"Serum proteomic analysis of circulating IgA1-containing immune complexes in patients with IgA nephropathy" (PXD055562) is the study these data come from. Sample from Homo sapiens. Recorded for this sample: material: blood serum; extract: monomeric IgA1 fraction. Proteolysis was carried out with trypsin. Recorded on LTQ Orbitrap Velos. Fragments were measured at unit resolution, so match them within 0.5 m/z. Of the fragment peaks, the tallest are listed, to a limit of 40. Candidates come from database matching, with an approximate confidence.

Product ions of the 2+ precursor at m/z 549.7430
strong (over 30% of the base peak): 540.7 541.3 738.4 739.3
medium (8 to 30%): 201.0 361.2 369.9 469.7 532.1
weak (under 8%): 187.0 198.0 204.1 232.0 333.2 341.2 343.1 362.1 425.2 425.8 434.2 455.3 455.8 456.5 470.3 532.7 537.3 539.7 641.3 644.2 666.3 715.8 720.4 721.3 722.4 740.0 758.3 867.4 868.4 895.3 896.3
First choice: GCAEPWNHGK - firm
Modified residues: none; Calculated monoisotopic mass: 1097.4713 Da; Share of listed intensity explained: 72%; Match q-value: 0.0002; From protein: Immunoglobulin heavy constant alpha 1 (IGHA1, P01876); Organism: Homo sapiens; Observed mass: 1097.471 Da; Order not shown by the fragments: G1-C2, G9-K10
Ion assignments: 187.0 (y2-NH3) | 232.0 (b3) | 341.2 (y3) | 343.1 (b4-H2O) | 361.2 (b4) | 362.1 (b4 M+1) | 369.9 (y6²⁺) | 434.2 (y7²⁺) | 455.3 (y4) | 469.7 (y8²⁺) | 540.7 (precursor-H2O²⁺) | 641.3 (y5) | 644.2 (b6) | 720.4 (y6-H2O) | 721.3 (y6-NH3) | 722.4 (y6-NH3 M+1) | 738.4 (y6) | 739.3 (y6 M+1) | 758.3 (b7) | 867.4 (y7) | 868.4 (y7 M+1) | 895.3 (b8) | 896.3 (b8 M+1)